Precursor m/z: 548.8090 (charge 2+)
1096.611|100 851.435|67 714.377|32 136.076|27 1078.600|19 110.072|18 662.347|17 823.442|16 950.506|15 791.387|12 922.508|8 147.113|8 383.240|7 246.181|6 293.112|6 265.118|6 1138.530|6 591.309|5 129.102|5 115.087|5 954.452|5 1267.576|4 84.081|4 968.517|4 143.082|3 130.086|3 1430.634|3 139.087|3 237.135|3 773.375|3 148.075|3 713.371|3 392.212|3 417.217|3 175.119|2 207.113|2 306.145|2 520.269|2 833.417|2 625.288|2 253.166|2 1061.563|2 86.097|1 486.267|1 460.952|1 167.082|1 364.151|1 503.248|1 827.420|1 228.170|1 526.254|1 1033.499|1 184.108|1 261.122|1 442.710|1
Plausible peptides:
* LRSEIDHVK (0.99)
Mods: none | Molecular formula: C47H81N15O15 | Calculated mass: 1095.6037 Da | Mass error: -0.2 ppm | Share of listed intensity explained: 64% | Bond coverage: 5 of 8
Peak identities: immonium K-NH3 84.08, immonium L/I 86.10, immonium H 110.07, y1-H2O 129.10, y1-NH3 130.09, y1 147.11, y2-H2O 228.17, y2 246.18, b2-NH3 253.17, y3 383.24, b7-H2O^2 417.22, b4 486.27, b6 714.38, a7 823.44, y7 827.42, b7 851.44, a8 922.51, b8 950.51, prec 1096.61

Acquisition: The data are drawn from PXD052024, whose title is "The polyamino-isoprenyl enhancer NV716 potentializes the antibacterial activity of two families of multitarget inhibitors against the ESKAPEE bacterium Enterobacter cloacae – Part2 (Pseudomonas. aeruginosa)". The sample was sourced from Pseudomonas aeruginosa BWHPSA046. Recorded for this sample: strain: PAO1; material: total cell lysate; extract: streptavidin enrichment of desthiobiotin-clicked proteins. The protease used was trypsin. Data acquired on Q Exactive Plus. The software merged each recognised isotope cluster into one peak at charge 1.